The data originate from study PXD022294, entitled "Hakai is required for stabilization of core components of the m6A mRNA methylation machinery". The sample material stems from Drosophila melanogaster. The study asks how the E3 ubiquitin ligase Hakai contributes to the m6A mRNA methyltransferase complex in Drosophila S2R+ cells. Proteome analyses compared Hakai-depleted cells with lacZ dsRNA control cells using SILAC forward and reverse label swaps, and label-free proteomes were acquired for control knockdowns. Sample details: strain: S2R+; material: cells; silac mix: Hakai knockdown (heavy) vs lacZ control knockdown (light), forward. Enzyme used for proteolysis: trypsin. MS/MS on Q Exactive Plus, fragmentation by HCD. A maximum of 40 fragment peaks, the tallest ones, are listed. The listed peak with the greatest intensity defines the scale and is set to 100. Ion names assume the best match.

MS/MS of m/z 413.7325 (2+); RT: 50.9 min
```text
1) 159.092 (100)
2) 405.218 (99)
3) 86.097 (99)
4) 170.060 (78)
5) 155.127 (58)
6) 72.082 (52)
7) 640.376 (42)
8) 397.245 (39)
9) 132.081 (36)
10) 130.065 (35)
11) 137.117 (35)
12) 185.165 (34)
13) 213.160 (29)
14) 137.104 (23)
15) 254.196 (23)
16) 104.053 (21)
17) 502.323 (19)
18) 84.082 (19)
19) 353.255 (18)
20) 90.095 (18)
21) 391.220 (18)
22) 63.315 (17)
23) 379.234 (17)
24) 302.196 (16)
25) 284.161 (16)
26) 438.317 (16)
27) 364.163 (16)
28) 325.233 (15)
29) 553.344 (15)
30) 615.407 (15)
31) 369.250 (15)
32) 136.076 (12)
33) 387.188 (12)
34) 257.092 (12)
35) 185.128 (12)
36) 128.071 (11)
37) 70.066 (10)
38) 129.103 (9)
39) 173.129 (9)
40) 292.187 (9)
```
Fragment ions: 155.127 is y1 +K[+8.0142] | 254.196 is y2 +V | 325.233 is y3 +A | 438.317 is y4 +L | 553.344 is y5 +D | 640.376 is y6 +S | 137.117 is y1-H2O | 405.218 is precursor-NH3²⁺ | 185.128 is int LA | 387.188 is int SDLA | 72.082 is imm. V | 86.097 is imm. L/I | 159.092 is imm. W
Interpretation: WSDLAVK[+8.0142]
Est. probability: 0.99
Chemical formula: C32[13C]6H59N7[15N]2O11; Precursor mass error: +3.4 ppm; Explained intensity: 50%; Backbone bonds with an ion: 6 of 6; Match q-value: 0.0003; Protein match: T-complex protein 1 subunit gamma (CCT3, P48605); Species: Drosophila melanogaster; Observed mass: 825.450 Da